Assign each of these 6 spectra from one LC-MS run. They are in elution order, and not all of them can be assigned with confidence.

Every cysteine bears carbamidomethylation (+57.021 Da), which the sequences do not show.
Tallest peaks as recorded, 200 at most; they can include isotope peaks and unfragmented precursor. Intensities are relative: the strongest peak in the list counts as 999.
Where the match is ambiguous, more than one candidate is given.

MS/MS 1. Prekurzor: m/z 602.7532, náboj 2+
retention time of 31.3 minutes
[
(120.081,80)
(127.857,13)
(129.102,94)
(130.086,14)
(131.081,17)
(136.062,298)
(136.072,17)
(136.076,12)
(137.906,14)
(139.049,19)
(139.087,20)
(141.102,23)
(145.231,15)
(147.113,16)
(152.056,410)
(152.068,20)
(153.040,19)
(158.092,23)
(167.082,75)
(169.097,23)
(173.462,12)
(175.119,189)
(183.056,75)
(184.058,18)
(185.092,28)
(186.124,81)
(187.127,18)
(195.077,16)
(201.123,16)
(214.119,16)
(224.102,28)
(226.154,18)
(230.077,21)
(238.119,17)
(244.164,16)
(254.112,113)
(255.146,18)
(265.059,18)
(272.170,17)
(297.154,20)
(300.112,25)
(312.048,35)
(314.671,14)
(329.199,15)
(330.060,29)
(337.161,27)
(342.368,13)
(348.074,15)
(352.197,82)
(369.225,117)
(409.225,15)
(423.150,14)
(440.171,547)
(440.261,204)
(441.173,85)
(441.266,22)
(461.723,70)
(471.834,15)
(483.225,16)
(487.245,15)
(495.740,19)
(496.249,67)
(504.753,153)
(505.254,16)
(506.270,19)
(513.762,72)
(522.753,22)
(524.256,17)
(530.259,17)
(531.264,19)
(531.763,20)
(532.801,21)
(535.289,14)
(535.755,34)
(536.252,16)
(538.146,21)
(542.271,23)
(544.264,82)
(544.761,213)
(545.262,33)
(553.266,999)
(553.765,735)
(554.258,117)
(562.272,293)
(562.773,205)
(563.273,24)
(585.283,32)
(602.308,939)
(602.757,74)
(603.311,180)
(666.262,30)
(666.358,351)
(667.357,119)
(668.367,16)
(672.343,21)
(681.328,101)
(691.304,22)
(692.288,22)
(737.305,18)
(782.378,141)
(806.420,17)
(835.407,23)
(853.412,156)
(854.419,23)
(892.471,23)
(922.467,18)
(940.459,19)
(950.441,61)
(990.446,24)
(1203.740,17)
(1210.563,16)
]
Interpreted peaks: 175.119: y1 +R, 409.225: y3 +SF, 496.249: y4 +S, 681.328: y6 +GQ, 782.378: y7 +T, 853.412: y8 +A, 940.459: y9 +S, 265.059: b2 +S[+79.9663]P, 158.092: y1-NH3, 835.407: y8-H2O, 461.723: y9-H2O++, 167.082: b2-H3PO4, 254.112: b3-H3PO4, 483.225: b6-H3PO4, 602.757: p++, 120.081: Imm-F, 854.419: y8 isotope
Candidate: S[+79.9663]PSATGQSSFR
ID confidence: 0.85
Close rivals: SPS[+79.9663]ATGQSSFR (prob. 0.05)
Localization is not certain.
Precursor mass error: -0.2 ppm; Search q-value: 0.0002; Protein's organism: Homo sapiens; Neutral mass: 1203.492 Da

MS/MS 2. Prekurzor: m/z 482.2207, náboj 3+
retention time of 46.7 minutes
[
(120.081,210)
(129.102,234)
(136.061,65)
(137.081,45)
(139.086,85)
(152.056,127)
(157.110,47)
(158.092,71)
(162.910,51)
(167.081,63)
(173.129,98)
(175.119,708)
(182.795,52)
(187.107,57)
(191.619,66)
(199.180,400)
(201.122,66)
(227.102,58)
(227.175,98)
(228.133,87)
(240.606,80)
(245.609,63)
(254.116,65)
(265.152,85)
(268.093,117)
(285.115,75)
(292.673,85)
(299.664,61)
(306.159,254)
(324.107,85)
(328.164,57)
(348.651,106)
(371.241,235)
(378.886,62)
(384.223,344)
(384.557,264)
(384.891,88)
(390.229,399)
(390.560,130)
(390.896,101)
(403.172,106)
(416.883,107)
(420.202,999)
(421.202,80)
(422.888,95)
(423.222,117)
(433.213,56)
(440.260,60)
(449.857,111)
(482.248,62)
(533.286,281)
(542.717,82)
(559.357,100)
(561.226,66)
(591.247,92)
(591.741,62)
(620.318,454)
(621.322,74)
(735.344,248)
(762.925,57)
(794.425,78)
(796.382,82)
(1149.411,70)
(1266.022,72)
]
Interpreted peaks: 175.119: y1 +R, 306.159: y2 +M, 420.202: y3 +N, 533.286: y4 +L, 620.318: y5 +S, 735.344: y6 +D, 227.175: b2 +IL, 157.110: y1-H2O, 158.092: y1-NH3, 403.172: y3-NH3, 591.247: b5-H2O, 199.180: a2, 173.129: internal-SL-CO, 201.122: internal-SL, 228.133: internal-LN, 421.202: y3 isotope, 621.322: y5 isotope
Candidate: ILS[+79.9663]QSTDSLNMR
ID confidence: 0.55
Close rivals: ILSQS[+79.9663]TDSLNMR (prob. 0.35); ILSQST[+79.9663]DSLNMR (prob. 0.10)
Localization is not certain.
Protein's organism: Homo sapiens; Neutral mass: 1443.640 Da

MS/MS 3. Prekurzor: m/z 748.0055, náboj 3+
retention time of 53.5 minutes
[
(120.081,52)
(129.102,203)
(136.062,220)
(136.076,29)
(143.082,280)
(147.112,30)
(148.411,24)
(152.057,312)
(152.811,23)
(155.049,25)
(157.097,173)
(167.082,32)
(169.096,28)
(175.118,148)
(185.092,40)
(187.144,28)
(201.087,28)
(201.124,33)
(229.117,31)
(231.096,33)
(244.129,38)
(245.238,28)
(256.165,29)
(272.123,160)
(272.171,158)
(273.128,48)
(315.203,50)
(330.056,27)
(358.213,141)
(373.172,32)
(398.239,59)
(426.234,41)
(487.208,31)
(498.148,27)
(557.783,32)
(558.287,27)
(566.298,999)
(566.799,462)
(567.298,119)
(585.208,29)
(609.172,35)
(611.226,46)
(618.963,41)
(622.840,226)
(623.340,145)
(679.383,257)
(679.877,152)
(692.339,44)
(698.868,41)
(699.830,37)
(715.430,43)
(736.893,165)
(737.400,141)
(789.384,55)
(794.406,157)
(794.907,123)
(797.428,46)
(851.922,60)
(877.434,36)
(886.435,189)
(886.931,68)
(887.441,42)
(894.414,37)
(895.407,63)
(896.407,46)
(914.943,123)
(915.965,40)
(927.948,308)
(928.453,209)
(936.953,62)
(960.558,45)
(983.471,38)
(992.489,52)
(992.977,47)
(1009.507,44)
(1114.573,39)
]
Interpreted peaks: 175.118: y1 +R, 715.430: y6, 358.213: y6++, 566.298: y10++, 622.840: y11++ +I, 679.383: y12++ +L, 736.893: y13++ +D, 794.406: y14++ +D, 851.922: y15++ +D, 143.082: b2 +AA, 272.123: b3 +E, 373.172: b4 +T, 1114.573: y10-NH3, 557.783: y10-NH3++, 886.435: y16-H3PO4++, 936.953: y17-H3PO4++, 244.129: a3, 201.087: internal-AE, 201.124: internal-TV, 229.117: internal-DL, 231.096: internal-ET, 120.081: Imm-F, 273.128: b3 isotope, 558.287: y10-NH3++ isotope, 566.799: y10++ isotope, 567.298: y10++ 2nd isotope, 623.340: y11++ isotope, 737.400: y13++ isotope, 794.907: y14++ isotope, 886.931: y16-H3PO4++ isotope
Candidate: AAETS[+79.9663]DDDLIPFGDRPTVSR
ID confidence: 0.98
Close rivals: nothing close
Precursor mass error: -0.2 ppm; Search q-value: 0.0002; Protein's organism: Homo sapiens; Neutral mass: 2240.995 Da

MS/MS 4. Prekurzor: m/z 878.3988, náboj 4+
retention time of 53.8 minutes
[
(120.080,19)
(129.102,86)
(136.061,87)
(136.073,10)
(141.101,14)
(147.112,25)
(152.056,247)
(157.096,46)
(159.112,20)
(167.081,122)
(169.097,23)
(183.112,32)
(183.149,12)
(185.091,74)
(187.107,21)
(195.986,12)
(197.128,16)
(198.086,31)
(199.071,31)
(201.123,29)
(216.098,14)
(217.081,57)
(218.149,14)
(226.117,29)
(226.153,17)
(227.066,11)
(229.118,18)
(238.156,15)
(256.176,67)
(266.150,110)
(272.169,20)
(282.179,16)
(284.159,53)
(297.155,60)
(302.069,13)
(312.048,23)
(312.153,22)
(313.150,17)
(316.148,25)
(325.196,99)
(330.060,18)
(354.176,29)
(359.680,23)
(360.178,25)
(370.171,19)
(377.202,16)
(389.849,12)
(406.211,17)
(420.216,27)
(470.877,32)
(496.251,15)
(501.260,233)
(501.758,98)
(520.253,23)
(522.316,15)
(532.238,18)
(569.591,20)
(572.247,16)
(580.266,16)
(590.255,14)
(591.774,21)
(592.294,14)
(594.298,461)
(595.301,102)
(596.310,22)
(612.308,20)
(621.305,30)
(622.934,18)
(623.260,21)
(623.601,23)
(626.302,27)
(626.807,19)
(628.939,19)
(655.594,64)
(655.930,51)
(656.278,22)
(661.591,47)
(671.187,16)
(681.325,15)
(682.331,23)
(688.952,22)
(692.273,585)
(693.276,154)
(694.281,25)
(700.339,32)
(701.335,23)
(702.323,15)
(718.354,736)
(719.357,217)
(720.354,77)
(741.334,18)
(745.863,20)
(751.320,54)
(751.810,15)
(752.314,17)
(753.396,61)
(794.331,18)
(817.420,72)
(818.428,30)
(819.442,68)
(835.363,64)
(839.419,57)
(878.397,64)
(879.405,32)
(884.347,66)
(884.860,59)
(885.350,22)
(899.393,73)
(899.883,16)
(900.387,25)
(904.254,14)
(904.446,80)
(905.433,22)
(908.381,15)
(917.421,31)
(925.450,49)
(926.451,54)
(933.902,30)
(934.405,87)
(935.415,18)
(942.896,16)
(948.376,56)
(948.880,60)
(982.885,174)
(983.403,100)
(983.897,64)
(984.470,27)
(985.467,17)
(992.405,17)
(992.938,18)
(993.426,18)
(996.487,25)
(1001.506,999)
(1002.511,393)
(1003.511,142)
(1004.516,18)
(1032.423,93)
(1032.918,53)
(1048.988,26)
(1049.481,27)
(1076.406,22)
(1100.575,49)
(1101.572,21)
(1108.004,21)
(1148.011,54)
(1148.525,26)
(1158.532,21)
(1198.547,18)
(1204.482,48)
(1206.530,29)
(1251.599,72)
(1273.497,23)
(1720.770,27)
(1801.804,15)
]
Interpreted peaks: 147.112: y1 +K, 218.149: y2 +A, 406.211: y4 +GM, 520.253: y5 +N, 621.305: y6 +T, 718.354: y7 +P, 359.680: y7++, 817.420: y8 +V, 904.446: y9 +S, 1001.506: y10 +P, 501.260: y10++, 1100.575: y11 +V, 256.176: b2 +RV, 692.273: b6, 917.421: b8 +PK, 1158.532: b11 +PGS, 884.347: b16++, 948.376: b17++ +Q, 661.591: b18+++ +S, 129.102: y1-H2O, 201.123: y2-NH3, 700.339: y7-H2O, 984.470: y10-NH3, 120.080: b2-NH3++, 325.196: b3-H3PO4, 594.298: b6-H3PO4, 819.442: b8-H3PO4, 751.320: b14-H3PO4++, 835.363: b16-H3PO4++, 899.393: b17-H3PO4++, 942.896: b18-H3PO4++, 982.885: b18-H2O++, 1032.423: b19-H2O++, 1048.988: b20-H3PO4++, 878.397: p++++, 141.101: internal-PA-CO, 157.096: internal-PS-CO, 159.112: internal-SV-CO, 167.081: internal-PS-H2O, 169.097: internal-PA, 185.091: internal-PS, 187.107: internal-SV, 197.128: internal-VP, 198.086: internal-QS-H2O, 199.071: internal-SE-H2O, 216.098: internal-QS, 217.081: internal-SE, 226.153: internal-PK, 229.118: internal-EV, 266.150: internal-VPS-H2O, 284.159: internal-VPS, 297.155: internal-PAQ, 313.150: internal-PTN, 316.148: internal-SEV, 370.171: internal-PTNG, 572.247: internal-PTNGMA, 501.758: y10++ isotope, 595.301: b6-H3PO4 isotope, 693.276: b6 isotope, 694.281: b6 2nd isotope, 719.357: y7 isotope, 720.354: y7 2nd isotope, 818.428: y8 isotope, 948.880: b17++ isotope, 985.467: y10-NH3 isotope, 1002.511: y10 isotope, 1003.511: y10 2nd isotope, 1004.516: y10 3rd isotope, 1032.918: b19-H2O++ isotope, 1049.481: b20-H3PO4++ isotope, 1101.572: y11 isotope
Candidate: RVS[+79.9663]GPDPKPGSNCS[+79.9663]PAQSVLSEVPSVPTNGMAK
ID confidence: 0.95
Close rivals: nothing close
Precursor mass error: -1.7 ppm; Protein's organism: Homo sapiens; Neutral mass: 3509.566 Da

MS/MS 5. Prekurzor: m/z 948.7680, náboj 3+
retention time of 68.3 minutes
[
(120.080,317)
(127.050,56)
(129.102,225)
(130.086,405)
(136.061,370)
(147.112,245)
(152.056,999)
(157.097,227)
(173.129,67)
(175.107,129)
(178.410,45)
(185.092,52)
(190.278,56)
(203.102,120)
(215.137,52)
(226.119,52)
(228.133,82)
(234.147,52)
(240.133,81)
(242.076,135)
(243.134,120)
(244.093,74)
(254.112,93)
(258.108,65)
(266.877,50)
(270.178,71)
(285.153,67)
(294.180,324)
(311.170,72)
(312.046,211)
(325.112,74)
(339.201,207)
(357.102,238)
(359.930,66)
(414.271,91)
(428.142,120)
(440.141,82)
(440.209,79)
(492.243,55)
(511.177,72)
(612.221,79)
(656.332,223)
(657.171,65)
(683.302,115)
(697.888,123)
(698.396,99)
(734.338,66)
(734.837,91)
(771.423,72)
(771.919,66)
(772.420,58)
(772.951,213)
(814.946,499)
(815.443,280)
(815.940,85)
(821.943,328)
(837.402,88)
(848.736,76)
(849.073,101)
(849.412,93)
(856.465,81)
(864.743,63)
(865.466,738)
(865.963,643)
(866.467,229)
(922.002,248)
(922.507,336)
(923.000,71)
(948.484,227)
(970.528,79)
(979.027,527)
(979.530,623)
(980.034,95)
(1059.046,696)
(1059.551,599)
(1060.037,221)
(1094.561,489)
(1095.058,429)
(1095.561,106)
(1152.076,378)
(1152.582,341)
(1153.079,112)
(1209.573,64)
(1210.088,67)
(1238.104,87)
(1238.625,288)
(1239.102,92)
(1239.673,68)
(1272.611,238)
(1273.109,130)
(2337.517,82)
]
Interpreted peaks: 147.112: y1 +K, 294.180: y2 +F, 656.332: y5 +TNF, 856.465: y7 +TV, 697.888: y12++, 771.423: y13++ +F, 814.946: y14++ +S, 865.466: y15++ +T, 922.002: y16++ +L, 979.027: y17++ +N, 1059.046: y18++ +C, 1094.561: y19++ +A, 1152.076: y20++ +D, 1209.573: y21++ +D, 1238.104: y22++ +G, 203.102: b2 +TT, 657.171: b6, 129.102: y1-H2O, 130.086: y1-NH3, 970.528: y17-NH3++, 1272.611: y23-H3PO4++, 185.092: b2-H2O, 175.107: a2, 215.137: internal-LT, 228.133: internal-NL, 120.080: Imm-F, 698.396: y12++ isotope, 771.919: y13++ isotope, 772.420: y13++ 2nd isotope, 815.443: y14++ isotope, 815.940: y14++ 2nd isotope, 865.963: y15++ isotope, 866.467: y15++ 2nd isotope, 922.507: y16++ isotope, 979.530: y17++ isotope, 980.034: y17++ 2nd isotope, 1059.551: y18++ isotope, 1095.058: y19++ isotope, 1095.561: y19++ 2nd isotope, 1152.582: y20++ isotope, 1153.079: y20++ 2nd isotope, 1273.109: y23-H3PO4++ isotope
Candidate: TTS[+79.9663]GDDACNLTSFRPATLTVTNFFK
ID confidence: 0.98
Close rivals: nothing close
Precursor mass error: -0.5 ppm; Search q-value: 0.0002; Protein's organism: Homo sapiens; Neutral mass: 2843.282 Da

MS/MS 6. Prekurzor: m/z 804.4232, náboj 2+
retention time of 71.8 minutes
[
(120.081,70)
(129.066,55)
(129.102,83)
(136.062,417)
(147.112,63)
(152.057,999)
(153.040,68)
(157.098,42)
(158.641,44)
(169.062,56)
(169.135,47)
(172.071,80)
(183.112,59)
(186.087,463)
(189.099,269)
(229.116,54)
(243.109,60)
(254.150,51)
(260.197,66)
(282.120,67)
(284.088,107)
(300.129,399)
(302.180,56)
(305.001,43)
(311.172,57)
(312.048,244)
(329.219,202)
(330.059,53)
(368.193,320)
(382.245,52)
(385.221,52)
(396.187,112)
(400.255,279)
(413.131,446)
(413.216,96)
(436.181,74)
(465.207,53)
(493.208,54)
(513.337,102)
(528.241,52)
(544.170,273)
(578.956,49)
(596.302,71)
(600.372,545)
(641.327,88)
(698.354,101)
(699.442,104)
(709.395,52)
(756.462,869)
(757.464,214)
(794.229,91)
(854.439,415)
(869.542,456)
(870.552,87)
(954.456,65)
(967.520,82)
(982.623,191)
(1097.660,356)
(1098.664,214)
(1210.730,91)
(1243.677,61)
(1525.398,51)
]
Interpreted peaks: 147.112: y1 +K, 260.197: y2 +L, 698.354: y6, 854.439: y8 +GV, 967.520: y9 +L, 172.071: b3 +GGG, 300.129: b4 +Q, 413.216: b5 +L, 528.241: b6 +D, 641.327: b7 +L, 129.102: y1-H2O, 329.219: y3-H3PO4, 400.255: y4-H3PO4, 513.337: y5-H3PO4, 600.372: y6-H3PO4, 699.442: y7-H3PO4, 756.462: y8-H3PO4, 869.542: y9-H3PO4, 982.623: y10-H3PO4, 1097.660: y11-H3PO4, 1210.730: y12-H3PO4, 282.120: b4-H2O, 396.187: b5-NH3, 385.221: a5, 157.098: internal-GV, 186.087: internal-GQ, 229.116: internal-LD, 243.109: internal-GGQ, 757.464: y8-H3PO4 isotope, 870.552: y9-H3PO4 isotope, 1098.664: y11-H3PO4 isotope
Candidate: GGGQLDLLGVSLAS[+79.9663]LK
ID confidence: 0.99
Close rivals: nothing close
Precursor mass error: -0.8 ppm; Protein's organism: Homo sapiens; Neutral mass: 1606.832 Da

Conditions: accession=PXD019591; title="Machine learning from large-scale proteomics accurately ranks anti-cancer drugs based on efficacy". The sample comes from Homo sapiens. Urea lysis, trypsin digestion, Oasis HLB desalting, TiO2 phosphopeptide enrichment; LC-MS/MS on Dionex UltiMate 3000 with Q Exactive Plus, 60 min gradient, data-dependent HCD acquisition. The sample: material: cancer cell line. Enzyme: trypsin. Fragmentation: HCD; instrument: Q Exactive Plus.